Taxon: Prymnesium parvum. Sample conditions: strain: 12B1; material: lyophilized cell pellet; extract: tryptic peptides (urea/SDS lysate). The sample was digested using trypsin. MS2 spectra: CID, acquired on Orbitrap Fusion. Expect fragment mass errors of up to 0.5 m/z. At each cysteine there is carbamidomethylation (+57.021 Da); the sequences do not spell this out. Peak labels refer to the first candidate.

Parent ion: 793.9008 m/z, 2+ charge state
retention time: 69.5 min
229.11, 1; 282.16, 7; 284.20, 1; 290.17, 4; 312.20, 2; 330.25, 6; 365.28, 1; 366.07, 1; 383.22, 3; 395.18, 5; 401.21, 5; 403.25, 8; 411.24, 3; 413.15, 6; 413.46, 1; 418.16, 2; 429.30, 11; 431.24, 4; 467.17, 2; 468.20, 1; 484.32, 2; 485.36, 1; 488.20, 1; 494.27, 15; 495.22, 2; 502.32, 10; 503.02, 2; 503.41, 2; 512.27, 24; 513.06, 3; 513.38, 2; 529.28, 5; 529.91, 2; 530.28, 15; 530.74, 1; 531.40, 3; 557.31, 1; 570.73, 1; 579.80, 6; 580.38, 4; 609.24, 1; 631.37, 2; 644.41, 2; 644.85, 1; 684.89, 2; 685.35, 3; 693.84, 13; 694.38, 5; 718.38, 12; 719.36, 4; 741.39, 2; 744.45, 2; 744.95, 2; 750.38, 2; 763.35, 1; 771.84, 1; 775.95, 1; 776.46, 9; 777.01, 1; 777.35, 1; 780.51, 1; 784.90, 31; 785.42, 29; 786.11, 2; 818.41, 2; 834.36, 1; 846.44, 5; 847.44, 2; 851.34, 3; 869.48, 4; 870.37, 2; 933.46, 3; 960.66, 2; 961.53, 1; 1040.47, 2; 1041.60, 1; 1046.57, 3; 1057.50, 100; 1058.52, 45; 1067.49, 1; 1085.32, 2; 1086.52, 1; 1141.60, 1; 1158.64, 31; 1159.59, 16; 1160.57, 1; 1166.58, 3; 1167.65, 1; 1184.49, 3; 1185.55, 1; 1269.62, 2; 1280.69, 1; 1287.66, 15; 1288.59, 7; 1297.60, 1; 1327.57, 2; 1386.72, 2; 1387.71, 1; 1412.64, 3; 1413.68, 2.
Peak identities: y2 290.17, y3 403.25, y4 502.32, y6 718.38, y7++ 395.18, y8 846.44, y10 1057.50, y10++ 529.28, y11 1158.64, y11++ 579.80, y12 1287.66, y13 1386.72, y13++ 693.84, b4 429.30, b5 530.28, b9 869.48, b12 1184.49, b14 1412.64, y10-NH3 1040.47, y12-H2O 1269.62, b3-H2O 282.16, b4-H2O 411.24, b5-H2O 512.27, b9-H2O 851.34, b12-H2O 1166.58, a4 401.21, prec-H2O++ 784.90, y6 isotope 719.36, y8 isotope 847.44, b9 isotope 870.37, y10-NH3 isotope 1041.60, y10 isotope 1058.52, y11 isotope 1159.59, b12 isotope 1185.55, y12 isotope 1288.59, y13 isotope 1387.71, b14 isotope 1413.68
What it could be:
1. VTVETPNGASEVLDR (confident, 99%)
PTMs: none
Elemental formula: C66H111N19O26
Error: -4.9 ppm
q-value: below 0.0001
Protein match: Calmodulin (AB1Y20_022751, A0AB34JJV4)
Organism: Prymnesium parvum
Observed mass: 1585.787 Da